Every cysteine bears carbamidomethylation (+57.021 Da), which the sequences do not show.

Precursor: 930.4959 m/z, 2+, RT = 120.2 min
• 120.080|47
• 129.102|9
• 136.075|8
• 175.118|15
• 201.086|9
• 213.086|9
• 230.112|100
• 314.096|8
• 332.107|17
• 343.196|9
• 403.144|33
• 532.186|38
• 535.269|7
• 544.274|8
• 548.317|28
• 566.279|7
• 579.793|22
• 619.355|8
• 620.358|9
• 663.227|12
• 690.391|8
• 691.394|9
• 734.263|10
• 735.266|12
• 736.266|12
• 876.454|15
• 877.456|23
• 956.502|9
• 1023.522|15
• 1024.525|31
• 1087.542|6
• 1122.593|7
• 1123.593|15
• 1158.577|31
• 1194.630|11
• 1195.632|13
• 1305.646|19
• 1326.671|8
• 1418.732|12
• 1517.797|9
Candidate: KGQVDLVDTMAFLVIPN
Probability correct: 0.90
Could also be: nothing close
Mods: none | Precursor mass error: -4.8 ppm | Share of listed intensity explained: 42% | Bond coverage: 7 of 16 | Protein's organism: Mus musculus | Neutral mass: 1858.977 Da | Peptide ends: one end was not made by the enzyme | Residues the ladder does not order: K1-T9, P16-N17
Labelled peaks:
120.080,imm F
213.086,y2-17
230.112,y2
343.196,y3
535.269,b10-18^2
544.274,b10^2
579.793,b11^2
956.502,b9
1087.542,b10
1158.577,b11
1305.646,b12
1418.732,b13
1517.797,b14

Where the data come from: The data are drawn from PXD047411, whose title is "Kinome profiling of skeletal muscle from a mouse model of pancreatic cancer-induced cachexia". The origin of the sample is Mus musculus. The sample: strain: C57BL/6J; material: quadriceps muscle; extract: multiplexed kinase inhibitor bead enrichment. Protease used: trypsin. Measured on Q Exactive HF (HCD).